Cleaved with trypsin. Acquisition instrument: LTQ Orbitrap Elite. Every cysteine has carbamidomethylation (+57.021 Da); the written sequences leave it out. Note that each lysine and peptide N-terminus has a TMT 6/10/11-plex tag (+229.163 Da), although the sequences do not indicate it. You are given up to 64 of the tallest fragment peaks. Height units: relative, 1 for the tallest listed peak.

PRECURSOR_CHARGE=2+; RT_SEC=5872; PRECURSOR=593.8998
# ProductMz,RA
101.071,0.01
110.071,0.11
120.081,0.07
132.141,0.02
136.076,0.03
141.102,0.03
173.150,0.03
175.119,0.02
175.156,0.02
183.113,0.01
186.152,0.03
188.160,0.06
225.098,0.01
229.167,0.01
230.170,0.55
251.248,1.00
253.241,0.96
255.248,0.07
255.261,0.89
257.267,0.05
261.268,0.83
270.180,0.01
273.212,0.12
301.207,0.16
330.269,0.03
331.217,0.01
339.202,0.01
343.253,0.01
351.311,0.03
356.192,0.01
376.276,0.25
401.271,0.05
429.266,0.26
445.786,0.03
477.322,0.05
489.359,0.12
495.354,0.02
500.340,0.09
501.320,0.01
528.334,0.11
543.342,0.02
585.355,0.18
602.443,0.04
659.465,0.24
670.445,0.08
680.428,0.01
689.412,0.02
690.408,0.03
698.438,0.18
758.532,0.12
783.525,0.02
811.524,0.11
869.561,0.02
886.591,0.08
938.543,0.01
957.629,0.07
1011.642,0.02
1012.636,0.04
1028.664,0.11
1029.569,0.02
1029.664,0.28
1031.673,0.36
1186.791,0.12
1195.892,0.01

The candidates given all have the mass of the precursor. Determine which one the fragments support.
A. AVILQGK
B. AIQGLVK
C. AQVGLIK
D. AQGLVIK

AQVGLIK, labeled C.

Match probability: 0.98
Ions assigned: 101.07 = Imm-Q, 230.17 = whole tag, 270.18 = internal VGL, 273.21 = a(1)+, 301.21 = b(1)+, 376.28 = y(1)+, 401.27 = a(2)+, 429.27 = b(2)+, 489.36 = y(2)+, 500.34 = a(3)+, 528.33 = b(3)+, 585.36 = b(4)+, 602.44 = y(3)+, 659.47 = y(4)+, 670.45 = a(5)+, 680.43 = b(5)-H2O+, 698.44 = b(5)+, 758.53 = y(5)+, 783.53 = a(6)+, 811.52 = b(6)+, 869.56 = y(6)-NH3+, 886.59 = y(6)+, 1186.79 = prec+